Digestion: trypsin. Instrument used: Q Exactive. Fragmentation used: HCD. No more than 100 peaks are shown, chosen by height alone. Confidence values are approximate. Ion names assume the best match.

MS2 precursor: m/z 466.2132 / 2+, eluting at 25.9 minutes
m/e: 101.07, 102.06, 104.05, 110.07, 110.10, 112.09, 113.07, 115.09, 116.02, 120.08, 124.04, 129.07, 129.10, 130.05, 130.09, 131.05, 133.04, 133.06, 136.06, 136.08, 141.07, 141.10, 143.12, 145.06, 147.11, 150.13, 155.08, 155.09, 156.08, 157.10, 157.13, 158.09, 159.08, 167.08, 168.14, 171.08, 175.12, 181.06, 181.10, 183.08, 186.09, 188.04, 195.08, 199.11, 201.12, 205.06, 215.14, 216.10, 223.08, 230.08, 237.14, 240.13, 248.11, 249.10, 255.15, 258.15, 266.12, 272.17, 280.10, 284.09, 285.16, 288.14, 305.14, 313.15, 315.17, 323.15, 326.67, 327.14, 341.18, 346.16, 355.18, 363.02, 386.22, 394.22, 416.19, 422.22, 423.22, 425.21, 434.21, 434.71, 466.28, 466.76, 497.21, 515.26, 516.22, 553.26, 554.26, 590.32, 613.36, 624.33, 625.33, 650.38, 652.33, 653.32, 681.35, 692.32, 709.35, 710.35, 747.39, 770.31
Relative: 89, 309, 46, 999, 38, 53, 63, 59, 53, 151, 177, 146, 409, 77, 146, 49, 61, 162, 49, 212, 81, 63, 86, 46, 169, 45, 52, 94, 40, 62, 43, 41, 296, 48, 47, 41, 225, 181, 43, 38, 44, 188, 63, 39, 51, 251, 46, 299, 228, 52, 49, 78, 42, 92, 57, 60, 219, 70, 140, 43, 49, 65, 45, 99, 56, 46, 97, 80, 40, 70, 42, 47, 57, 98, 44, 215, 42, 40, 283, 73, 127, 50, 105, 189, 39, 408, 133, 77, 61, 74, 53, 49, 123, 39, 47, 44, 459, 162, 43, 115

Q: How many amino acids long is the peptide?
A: Its length is 9 residues.

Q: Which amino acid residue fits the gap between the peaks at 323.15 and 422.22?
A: gap=99.07; residue=valine (V); residue mass=99.07

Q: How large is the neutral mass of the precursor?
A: Multiplying (m/z − 1.00728) by 2 gives a neutral mass of 930.412 Da.

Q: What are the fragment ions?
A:
mz,ion
101.07,imm(Q)
104.05,imm(M)
110.07,imm(H)
159.08,y2-CH4SO
205.06,y2-H2O
216.10,y3-CH4SO
223.08,y2
248.11,b2-H2O
249.10,b2-NH3
266.12,b2
280.10,y3
285.16,internal QGV
288.14,internal GVM
305.14,b3-H2O
315.17,y4-CH4SO
323.15,b3
326.67,b6++
355.18,b7++
394.22,a4
416.19,internal QGVM
422.22,b4
423.22,b4 iso1
434.21,p-CH4SO++
434.71,p-CH4SO++ iso1
553.26,b5
554.26,b5 iso1
624.33,a6
625.33,a6 iso1
652.33,b6
681.35,a7
692.32,b7-NH3
709.35,b7
710.35,b7 iso1

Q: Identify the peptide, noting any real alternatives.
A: HQGVMVGM[+15.9949]G
Reliability: 99%

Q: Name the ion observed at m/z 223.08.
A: Assignment for m/z 223.08: y2, i.e. the last 2 residues (MG), charge 1+.

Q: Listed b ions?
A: b2, b3, b4, b5, b6 and b7.

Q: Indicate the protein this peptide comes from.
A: Actin, cytoplasmic 2 (ACTG1, P63261), residues 40 to 48; number of other genes with the same peptide: 6.

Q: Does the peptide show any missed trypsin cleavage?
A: No site was missed.